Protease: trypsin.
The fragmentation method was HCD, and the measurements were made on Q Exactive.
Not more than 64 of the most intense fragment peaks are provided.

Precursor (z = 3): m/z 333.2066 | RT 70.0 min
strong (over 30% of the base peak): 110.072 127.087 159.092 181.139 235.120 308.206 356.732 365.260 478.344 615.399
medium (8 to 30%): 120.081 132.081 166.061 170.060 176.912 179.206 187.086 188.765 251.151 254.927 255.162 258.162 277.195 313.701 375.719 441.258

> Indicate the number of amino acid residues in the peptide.
It contains 8 residues.

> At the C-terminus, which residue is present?
R, that is, arginine.

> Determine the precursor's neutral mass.
The calculation (m/z − 1.00728) × 3 returns 996.598 Da.

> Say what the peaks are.
181.139 → y1 +R(+6)
365.260 → y3 +AL
478.344 → y4 +L
615.399 → y5 +H
308.206 → y5(2+)
356.732 → y6(2+) +P
277.195 → y2-17
441.258 → y7-17(2+)
258.162 → a2
235.120 → int(PH)
251.151 → int(HL)
110.072 → H immonium
159.092 → W immonium

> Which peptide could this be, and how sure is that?
VWPHLALR(+6) (99%)